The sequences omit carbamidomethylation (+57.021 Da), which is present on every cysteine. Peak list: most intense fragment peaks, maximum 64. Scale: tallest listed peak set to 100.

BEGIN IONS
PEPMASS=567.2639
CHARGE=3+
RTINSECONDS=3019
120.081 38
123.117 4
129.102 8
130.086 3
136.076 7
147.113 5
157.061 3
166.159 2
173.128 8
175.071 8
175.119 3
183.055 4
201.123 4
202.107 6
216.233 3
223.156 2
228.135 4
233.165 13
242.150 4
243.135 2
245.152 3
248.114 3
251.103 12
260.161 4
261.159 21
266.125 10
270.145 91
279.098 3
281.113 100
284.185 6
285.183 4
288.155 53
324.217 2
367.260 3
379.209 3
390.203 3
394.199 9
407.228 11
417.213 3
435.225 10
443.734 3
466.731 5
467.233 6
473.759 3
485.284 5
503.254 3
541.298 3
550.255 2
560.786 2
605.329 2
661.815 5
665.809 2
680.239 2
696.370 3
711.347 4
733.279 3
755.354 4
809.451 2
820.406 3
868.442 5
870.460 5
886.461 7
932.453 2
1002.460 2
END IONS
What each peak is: {"175.12": "y(1)", "886.46": "y(7)", "443.73": "y(7)^2+", "560.79": "y(9)^2+", "661.82": "y(11)^2+", "711.35": "y(12)^2+", "279.10": "b(2)", "435.23": "y(7)-NH3^2+", "251.10": "a(2)", "120.08": "F immonium", "136.08": "Y immonium"}
Likeliest peptide: DYVSDSFPKEEVER
Confidence in the match: 90%
Runners-up: none
Formula: C74H110N18O28; Monoisotopic mass: 1698.7737 Da; Backbone bonds with an ion: 5 of 13; Protein match: B box-type domain-containing protein (Esi_0046_0133, D7G209); Position in protein: 389-402; Neutral mass: 1698.770 Da; Residues the ladder does not order: D1-Y2, S4-D5, S6-F7, P8-E13

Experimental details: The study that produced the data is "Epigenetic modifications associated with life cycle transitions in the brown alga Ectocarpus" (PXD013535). The sample under study is from Ectocarpus siliculosus. The study surveys histone post-translational modifications in the brown alga Ectocarpus by mass spectrometry of gel-purified histones. It combines this census with ChIP-seq and RNA-seq of sporophyte and gametophyte generations to relate histone marks to generation-biased gene expression. The deposited runs are identification runs. The sample: strain: Ec32; material: histones from isolated nuclei; extract: acid-extracted histones, SDS-PAGE gel band, protease digest. Protease for the digest: trypsin. The peptide ions were fragmented by HCD; the mass spectrometer was Q Exactive HF-X.